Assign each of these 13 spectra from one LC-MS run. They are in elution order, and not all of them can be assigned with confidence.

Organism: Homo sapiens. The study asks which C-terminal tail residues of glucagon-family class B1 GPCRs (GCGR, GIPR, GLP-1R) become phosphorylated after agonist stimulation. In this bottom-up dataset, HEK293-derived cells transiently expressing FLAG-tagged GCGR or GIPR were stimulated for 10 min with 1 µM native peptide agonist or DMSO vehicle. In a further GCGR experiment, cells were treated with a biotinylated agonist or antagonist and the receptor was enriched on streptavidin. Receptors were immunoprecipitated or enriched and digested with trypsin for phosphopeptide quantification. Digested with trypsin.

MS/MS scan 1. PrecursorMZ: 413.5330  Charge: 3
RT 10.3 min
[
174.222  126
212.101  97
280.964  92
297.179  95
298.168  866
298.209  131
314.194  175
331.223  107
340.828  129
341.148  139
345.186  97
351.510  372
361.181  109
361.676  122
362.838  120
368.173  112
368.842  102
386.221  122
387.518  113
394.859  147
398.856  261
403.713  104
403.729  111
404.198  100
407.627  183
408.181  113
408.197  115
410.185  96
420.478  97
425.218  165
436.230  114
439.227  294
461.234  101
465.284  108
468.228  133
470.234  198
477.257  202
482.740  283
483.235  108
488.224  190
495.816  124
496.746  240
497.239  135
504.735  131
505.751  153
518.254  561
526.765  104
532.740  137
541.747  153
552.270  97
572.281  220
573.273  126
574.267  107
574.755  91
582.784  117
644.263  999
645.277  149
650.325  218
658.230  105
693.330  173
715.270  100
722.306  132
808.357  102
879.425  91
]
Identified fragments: 331.223 y(2); 298.168 y(4)++; 526.765 y(8)++; 351.510 y(8)+++; 644.263 b(6); 532.740 b(9)++; 314.194 y(2)-NH3; 477.257 y(3)-NH3; 693.330 y(5)-NH3; 425.218 y(6)-NH3++; 518.254 y(8)-NH3++
Peptide: GEADRDTYRR (60%)
Observed mass: 1237.577 Da

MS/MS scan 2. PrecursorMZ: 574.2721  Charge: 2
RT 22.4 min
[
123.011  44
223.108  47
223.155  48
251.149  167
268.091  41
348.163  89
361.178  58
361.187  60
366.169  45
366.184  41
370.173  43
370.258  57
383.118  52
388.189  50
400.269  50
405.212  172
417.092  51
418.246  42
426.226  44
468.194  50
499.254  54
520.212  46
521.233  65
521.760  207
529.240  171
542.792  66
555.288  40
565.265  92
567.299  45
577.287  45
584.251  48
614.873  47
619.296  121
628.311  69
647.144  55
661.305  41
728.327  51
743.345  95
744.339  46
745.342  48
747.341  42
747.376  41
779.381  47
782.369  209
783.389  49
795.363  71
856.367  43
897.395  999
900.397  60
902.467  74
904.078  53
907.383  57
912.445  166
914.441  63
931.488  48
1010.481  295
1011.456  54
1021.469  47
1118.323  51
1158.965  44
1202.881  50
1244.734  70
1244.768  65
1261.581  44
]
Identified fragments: 405.212 y(3); 619.296 y(5); 782.369 y(6); 897.395 y(7); 1010.481 y(8); 251.149 b(2); 366.184 b(3); 529.240 b(4); 628.311 b(5); 743.345 b(6); 388.189 y(3)-NH3; 348.163 b(3)-H2O; 223.155 a(2); 565.265 precursor-H2O++
Peptide: HLDYVDTER (99%)
Mods: none; Theoretical neutral mass: 1146.5306 Da; Bond coverage: 6 of 8; Observed mass: 1146.530 Da

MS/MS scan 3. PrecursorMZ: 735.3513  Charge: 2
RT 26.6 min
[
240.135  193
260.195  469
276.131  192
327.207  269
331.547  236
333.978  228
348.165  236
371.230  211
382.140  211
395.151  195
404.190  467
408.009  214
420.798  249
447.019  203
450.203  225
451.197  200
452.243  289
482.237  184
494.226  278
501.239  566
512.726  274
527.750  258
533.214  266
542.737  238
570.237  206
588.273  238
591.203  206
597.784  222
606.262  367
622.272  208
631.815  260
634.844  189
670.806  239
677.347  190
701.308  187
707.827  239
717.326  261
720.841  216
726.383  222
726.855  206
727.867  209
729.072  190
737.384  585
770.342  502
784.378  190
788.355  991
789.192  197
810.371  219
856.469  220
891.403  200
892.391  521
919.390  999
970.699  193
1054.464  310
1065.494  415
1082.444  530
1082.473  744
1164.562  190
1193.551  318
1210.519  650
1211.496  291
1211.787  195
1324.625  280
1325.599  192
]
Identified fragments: 260.195 y(2); 501.239 b(4); 701.308 b(6); 788.355 b(7); 919.390 b(8); 1082.444 b(9); 1210.519 b(10); 371.230 y(3)-NH3; 770.342 b(7)-H2O; 451.197 b(8)-H2O++; 533.214 b(9)-NH3++; 726.855 precursor-NH3++; 382.140 internal SMY
Peptide: SRAE(+57.02)AESMYQIK (25%); (+57.02)-SRAEAESMYQIK (10%)
Same sequence; the site is what is uncertain.
Observed mass: 1468.688 Da

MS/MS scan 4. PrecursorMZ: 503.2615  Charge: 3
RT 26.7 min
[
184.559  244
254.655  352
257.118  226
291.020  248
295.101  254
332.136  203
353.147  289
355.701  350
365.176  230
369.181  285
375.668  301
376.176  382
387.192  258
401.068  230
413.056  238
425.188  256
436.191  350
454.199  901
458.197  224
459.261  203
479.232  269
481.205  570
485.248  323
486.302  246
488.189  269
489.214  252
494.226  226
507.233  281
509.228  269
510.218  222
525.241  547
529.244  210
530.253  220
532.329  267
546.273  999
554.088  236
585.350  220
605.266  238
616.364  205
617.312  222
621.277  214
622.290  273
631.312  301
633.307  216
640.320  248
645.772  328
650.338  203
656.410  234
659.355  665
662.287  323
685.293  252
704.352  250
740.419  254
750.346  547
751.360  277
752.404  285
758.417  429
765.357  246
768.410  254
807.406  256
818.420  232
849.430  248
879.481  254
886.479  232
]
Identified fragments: 546.273 y(4); 659.355 y(5); 758.417 y(6); 886.479 y(7); 353.147 b(3); 454.199 b(4); 525.241 b(5); 622.290 b(6); 750.346 b(7); 529.244 y(4)-NH3; 740.419 y(6)-H2O; 436.191 b(4)-H2O; 507.233 b(5)-H2O; 485.248 internal LFSH
Peptide: (+57.02)-ASHTAPQVLFSHR (55%); ASH(+57.02)TAPQVLFSHR (15%)
Same sequence; the site is what is uncertain.
Observed mass: 1506.763 Da

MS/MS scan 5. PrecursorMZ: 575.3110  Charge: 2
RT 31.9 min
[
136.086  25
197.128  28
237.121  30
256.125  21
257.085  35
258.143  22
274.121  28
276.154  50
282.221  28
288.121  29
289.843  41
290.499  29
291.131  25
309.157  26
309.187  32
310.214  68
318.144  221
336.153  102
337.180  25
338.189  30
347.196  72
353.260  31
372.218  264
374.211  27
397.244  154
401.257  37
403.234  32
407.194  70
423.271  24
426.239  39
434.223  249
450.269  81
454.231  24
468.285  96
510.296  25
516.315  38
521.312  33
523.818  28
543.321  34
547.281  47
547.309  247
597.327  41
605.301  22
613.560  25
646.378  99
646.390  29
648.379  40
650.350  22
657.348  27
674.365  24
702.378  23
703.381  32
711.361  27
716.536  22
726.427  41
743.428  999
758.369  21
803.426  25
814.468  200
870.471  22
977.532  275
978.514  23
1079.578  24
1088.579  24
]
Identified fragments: 276.154 y(2); 347.196 y(3); 434.223 y(4); 547.309 y(5); 646.378 y(6); 743.428 y(7); 372.218 y(7)++; 814.468 y(8); 977.532 y(9); 336.153 b(3); 407.194 b(4); 803.426 b(8); 258.143 y(2)-H2O; 318.144 b(3)-H2O; 197.128 internal PV; 310.214 internal PVI; 397.244 internal PVIS; 468.285 internal PVISA; 597.327 internal PVISAE
Peptide: ATYAPVISAEK (99%)
Mods: none; Theoretical neutral mass: 1148.6077 Da; Bond coverage: 8 of 10; Observed mass: 1148.607 Da

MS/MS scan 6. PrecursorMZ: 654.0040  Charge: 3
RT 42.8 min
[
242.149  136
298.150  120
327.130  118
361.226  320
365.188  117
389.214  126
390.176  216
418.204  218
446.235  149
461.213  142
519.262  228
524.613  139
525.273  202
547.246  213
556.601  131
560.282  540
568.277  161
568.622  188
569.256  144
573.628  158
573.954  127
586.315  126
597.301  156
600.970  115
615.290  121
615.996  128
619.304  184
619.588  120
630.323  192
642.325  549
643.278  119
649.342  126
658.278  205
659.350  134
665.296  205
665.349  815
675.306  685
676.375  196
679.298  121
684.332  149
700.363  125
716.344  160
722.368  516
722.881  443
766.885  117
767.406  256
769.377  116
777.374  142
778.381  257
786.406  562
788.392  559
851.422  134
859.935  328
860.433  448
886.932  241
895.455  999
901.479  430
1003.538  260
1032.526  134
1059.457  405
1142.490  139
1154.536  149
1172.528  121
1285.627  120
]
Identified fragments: 298.150 y(3); 525.273 y(5); 767.406 y(7); 1003.538 y(9); 665.349 y(12)++; 722.368 y(13)++; 786.406 y(14)++; 859.935 y(15)++; 573.628 y(15)+++; 895.455 y(16)++; 630.323 y(17)+++; 242.149 b(3); 389.214 b(4); 597.301 b(11)++; 851.422 y(15)-NH3++; 886.932 y(16)-NH3++; 766.885 b(14)-NH3++; 361.226 a(4); 390.176 internal FQN; 461.213 internal AFQN; 676.375 internal PQTHVI; 860.433 y(15)++ isotope
Peptide: AVAFQNPQTHVIENLHAA (99%)
Mods: none; Theoretical neutral mass: 1958.9963 Da; Bond coverage: 10 of 17; Observed mass: 1958.990 Da

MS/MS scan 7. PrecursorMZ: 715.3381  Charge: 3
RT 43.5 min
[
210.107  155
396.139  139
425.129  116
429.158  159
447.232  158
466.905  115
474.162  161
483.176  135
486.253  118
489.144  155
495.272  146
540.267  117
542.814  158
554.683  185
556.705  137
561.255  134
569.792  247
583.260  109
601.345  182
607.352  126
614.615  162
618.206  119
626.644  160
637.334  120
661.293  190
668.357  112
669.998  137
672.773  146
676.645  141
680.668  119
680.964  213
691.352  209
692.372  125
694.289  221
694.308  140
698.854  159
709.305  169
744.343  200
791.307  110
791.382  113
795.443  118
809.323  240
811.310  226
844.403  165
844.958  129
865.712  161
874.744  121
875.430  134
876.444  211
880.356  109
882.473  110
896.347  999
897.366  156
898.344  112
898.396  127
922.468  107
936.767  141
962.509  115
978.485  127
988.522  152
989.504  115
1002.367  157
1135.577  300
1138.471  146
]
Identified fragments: 694.289 y(6); 809.323 y(7); 896.347 y(8); 1138.471 y(10); 447.232 b(8)++; 1135.577 b(10); 668.357 b(12)++; 561.255 y(5)-H2O; 791.307 y(7)-H2O; 661.293 y(12)-NH3++; 210.107 b(3)-NH3++; 875.430 b(8)-H2O; 988.522 b(9)-H2O; 989.504 b(9)-NH3
Peptide: (+57.02)-QLHLEGASLELSDDDTESK (20%); QLH(+57.02)LEGASLELSDDDTESK (10%)
Same sequence; the site is what is uncertain.
Observed mass: 2142.992 Da

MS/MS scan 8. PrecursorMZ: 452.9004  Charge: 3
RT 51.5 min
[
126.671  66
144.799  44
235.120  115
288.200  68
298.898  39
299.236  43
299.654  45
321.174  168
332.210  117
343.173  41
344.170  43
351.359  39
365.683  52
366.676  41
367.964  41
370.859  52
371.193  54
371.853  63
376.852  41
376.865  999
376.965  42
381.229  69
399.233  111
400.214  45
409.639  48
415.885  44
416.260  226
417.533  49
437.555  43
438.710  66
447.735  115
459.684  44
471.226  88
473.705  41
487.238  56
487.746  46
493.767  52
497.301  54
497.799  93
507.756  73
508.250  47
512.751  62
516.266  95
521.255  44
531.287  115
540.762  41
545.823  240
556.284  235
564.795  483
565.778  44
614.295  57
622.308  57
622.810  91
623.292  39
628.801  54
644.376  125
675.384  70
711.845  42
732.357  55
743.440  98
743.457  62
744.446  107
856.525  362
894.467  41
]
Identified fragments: 288.200 y(2); 416.260 y(3); 531.287 y(4); 644.376 y(5); 743.440 y(6); 856.525 y(7); 497.301 y(8)++; 545.823 y(9)++; 622.308 y(10)++; 471.226 b(8)++; 399.233 y(3)-NH3; 675.384 internal PHLVLD
Peptide: LDPHLVLDQLR, carrying a calcium ion in place of two protons (+37.947 Da) at an undetermined site (90%)
Observed mass: 1355.679 Da

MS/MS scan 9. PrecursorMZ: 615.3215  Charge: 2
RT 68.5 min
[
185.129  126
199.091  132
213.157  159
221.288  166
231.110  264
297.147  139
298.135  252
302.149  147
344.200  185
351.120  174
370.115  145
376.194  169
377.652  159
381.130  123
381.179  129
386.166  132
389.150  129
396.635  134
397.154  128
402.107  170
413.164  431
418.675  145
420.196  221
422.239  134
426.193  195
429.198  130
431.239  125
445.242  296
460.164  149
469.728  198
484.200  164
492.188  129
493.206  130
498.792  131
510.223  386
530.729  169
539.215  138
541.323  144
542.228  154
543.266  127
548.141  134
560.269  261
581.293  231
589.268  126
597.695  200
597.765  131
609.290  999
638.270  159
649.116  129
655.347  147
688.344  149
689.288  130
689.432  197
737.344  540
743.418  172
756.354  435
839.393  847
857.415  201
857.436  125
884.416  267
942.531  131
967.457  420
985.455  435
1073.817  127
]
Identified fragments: 689.432 y(6); 426.193 b(5); 638.270 b(7); 737.344 b(8); 884.416 b(9); 985.455 b(10); 967.457 b(10)-H2O
Peptide: GAPAEDPVFTIL (99%)
Mods: none; Theoretical neutral mass: 1228.6340 Da; Bond coverage: 6 of 11; Observed mass: 1228.628 Da

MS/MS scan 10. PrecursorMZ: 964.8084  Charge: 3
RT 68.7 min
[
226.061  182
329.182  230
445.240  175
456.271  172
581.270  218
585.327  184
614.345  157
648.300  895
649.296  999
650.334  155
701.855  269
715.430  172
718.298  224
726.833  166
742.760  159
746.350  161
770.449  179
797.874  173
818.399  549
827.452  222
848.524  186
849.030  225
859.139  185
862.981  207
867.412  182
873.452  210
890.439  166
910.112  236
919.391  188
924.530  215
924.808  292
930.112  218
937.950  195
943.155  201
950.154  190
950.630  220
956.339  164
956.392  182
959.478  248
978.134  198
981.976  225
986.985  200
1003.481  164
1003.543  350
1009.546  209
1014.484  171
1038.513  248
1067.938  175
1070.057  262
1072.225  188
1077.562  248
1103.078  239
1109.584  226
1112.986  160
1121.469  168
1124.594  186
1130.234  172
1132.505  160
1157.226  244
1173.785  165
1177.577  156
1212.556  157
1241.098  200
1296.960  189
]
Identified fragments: 648.300 y(6); 818.399 y(8); 701.855 y(14)++; 649.296 b(5); 867.412 y(17)-H2O++
Peptide: VEFLC(+57.02)IEHIDYALETGLAGIPSSDSR (25%)
Observed mass: 2891.403 Da

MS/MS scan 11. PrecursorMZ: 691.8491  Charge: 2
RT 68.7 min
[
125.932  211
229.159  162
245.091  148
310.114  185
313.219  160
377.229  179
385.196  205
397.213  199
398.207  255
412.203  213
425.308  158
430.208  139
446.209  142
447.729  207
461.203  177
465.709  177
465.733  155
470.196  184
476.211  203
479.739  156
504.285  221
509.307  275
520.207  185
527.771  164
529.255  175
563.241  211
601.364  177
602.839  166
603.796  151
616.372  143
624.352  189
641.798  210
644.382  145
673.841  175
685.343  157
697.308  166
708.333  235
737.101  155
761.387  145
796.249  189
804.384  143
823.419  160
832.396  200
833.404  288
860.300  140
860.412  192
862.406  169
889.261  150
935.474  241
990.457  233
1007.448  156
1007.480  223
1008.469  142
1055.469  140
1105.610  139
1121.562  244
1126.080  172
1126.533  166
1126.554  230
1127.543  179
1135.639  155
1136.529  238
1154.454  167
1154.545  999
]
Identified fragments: 229.159 y(2); 935.474 y(8); 1121.562 y(10); 860.412 b(8); 1007.480 b(9); 1154.545 b(10); 245.091 b(2)-NH3; 430.208 b(4)-H2O; 990.457 b(9)-NH3; 1136.529 b(10)-H2O; 1126.554 a(10)
Peptide: FNSVAGHFFFPL (55%)
Observed mass: 1381.684 Da

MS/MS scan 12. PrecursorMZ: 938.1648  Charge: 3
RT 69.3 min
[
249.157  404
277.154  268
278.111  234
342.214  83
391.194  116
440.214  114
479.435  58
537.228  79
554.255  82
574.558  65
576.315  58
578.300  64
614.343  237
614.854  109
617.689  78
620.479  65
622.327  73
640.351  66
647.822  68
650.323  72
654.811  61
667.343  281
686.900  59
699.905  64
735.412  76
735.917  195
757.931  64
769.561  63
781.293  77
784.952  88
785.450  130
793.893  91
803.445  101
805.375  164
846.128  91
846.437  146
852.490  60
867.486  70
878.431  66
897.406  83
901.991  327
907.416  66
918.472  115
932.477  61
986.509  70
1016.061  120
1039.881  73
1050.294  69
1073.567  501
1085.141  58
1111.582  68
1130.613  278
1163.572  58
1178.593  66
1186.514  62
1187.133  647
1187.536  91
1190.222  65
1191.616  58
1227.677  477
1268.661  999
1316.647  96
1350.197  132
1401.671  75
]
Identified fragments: 803.445 y(7); 918.472 y(8); 1130.613 y(10); 1227.677 y(11); 614.343 y(11)++; 735.412 y(13)++; 784.952 y(14)++; 901.991 y(16)++; 1016.061 y(18)++; 1073.567 y(19)++; 1187.133 y(21)++; 1268.661 y(22)++; 1350.197 y(23)++; 277.154 b(2); 440.214 b(3); 554.255 b(4); 667.343 b(5); 897.406 b(7); 785.450 y(7)-H2O; 537.228 b(4)-NH3; 650.323 b(5)-NH3; 249.157 a(2); 932.477 precursor-NH3+++; 278.111 internal YN; 342.214 internal VGK(+57.02); 391.194 internal YNL
Peptide: LYYNLDDIAYVGK(+57.02)PLVDIETEALK (75%)
Observed mass: 2811.473 Da

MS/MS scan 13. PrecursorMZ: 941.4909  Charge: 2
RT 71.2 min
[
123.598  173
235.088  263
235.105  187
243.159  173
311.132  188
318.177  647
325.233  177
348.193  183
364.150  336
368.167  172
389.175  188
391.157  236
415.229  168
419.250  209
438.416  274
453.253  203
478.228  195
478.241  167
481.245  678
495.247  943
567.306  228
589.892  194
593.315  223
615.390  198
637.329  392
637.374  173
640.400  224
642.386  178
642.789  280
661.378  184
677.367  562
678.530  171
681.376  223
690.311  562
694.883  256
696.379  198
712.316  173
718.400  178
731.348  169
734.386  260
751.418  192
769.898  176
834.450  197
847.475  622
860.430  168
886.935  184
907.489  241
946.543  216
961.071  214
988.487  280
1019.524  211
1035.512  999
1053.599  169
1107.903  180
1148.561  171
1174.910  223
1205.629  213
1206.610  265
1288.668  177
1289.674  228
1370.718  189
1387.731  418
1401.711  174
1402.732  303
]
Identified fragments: 495.247 y(4); 1035.512 y(10); 1205.629 y(12); 318.177 b(3); 481.245 b(4); 677.367 b(6); 734.386 b(7); 847.475 b(8); 946.543 b(9); 1288.668 b(13); 1387.731 b(14); 364.150 y(3)-H2O; 1370.718 b(14)-NH3; 453.253 a(4); 348.193 internal LFS; 1289.674 b(13) isotope
Peptide: IFGYPVGIVGNNGVLFSE (90%)
Mods: none; Theoretical neutral mass: 1880.9672 Da; Bond coverage: 8 of 17; Observed mass: 1880.967 Da